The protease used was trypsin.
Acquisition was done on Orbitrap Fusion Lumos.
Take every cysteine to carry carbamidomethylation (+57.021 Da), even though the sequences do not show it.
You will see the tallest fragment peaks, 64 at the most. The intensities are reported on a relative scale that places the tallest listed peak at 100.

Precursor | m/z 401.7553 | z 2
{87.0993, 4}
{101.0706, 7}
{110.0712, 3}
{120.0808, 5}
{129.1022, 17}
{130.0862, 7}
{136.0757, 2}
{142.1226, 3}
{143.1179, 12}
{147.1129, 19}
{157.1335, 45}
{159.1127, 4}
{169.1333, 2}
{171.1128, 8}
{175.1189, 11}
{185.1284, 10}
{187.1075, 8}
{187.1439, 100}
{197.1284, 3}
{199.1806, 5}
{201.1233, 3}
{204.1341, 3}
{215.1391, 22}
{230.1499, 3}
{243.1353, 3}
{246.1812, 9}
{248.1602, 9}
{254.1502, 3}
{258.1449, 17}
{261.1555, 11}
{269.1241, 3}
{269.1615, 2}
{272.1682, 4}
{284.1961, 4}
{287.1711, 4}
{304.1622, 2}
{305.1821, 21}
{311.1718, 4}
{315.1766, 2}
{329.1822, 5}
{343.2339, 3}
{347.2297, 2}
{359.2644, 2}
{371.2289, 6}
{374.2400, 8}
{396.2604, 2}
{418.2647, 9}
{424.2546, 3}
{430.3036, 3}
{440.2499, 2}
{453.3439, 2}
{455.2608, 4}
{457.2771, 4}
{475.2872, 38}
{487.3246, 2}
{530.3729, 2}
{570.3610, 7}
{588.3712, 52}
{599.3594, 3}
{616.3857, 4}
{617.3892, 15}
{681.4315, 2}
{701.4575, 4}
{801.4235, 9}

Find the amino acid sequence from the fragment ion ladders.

The precursor ion at m/z 401.7553 carries charge 2+, so its neutral mass is 801.496 Da.

The y ladder begins at 19.018 (water plus a proton) and is read from the C-terminus:
y1 147.1129: +128.0951 = K
y2 248.1602: +101.0473 = T
y3 305.1821: +57.0219 = G
y4 418.2647: +113.0826 = L/I
y5 475.2872: +57.0225 = G
y6 588.3712: +113.0840 = L/I
y7 701.4575: +113.0863 = L/I
From the last y ion to the whole peptide (MH+): 101.05 = T

Peptide matched to the spectrum: TLIGLGTK, computed mass 801.496 Da. The mass differences alone cannot distinguish L from I.

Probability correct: 0.99
Peak assignments:
129.1022  y1-H2O
130.0862  y1-NH3
143.1179  IG-CO internal
147.1129  y1
171.1128  IG internal
187.1439  a2
197.1284  b2-H2O
201.1233  y4-NH3++
215.1391  b2
230.1499  y2-H2O
248.1602  y2
284.1961  LIG internal
287.1711  y3-H2O
305.1821  y3
329.1822  GLGT internal
418.2647  y4
457.2771  y5-H2O
475.2872  y5
570.3610  y6-H2O
588.3712  y6
701.4575  y7